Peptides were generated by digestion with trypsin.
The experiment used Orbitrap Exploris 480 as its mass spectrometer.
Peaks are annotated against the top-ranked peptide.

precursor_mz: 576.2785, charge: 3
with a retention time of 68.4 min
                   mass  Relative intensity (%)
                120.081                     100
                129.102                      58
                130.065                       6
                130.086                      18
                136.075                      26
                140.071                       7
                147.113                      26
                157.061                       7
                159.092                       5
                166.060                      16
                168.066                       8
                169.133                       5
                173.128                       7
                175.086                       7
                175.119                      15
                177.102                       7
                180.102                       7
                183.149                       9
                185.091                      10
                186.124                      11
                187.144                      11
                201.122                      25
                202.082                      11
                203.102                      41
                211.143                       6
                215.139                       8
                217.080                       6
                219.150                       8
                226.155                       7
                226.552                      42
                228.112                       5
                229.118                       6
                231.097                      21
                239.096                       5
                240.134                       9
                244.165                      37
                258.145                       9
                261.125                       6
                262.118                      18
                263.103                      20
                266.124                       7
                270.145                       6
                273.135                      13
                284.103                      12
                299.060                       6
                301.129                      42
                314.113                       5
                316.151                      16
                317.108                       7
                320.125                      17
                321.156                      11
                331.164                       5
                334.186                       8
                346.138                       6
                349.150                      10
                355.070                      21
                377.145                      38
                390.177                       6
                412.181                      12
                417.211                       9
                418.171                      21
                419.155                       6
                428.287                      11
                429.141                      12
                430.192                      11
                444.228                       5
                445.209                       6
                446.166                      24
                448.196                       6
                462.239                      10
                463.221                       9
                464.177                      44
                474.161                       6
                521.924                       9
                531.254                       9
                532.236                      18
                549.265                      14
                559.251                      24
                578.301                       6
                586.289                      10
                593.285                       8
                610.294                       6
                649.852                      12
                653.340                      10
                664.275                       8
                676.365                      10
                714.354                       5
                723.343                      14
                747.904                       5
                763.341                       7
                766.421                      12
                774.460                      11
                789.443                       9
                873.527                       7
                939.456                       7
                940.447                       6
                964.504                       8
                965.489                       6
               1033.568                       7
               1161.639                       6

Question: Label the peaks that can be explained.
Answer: 120.081 is imm(F) | 129.102 is y1-H2O+ | 130.086 is y1-NH3+ | 136.075 is imm(Y) | 147.113 is y1+ | 258.145 is y2-H2O+ | 273.135 is a2+ | 301.129 is b2+ | 316.151 is int. SEV | 430.192 is b3-H2O+ | 448.196 is b3+ | 463.221 is int. FSEV | 521.924 is y12+++ | 586.289 is y4+ | 664.275 is b5+ | 723.343 is y5+ | 763.341 is b6+ | 964.504 is y7+

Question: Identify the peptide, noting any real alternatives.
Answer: YHFSEVLQHYFEK
Assignment confidence: 0.99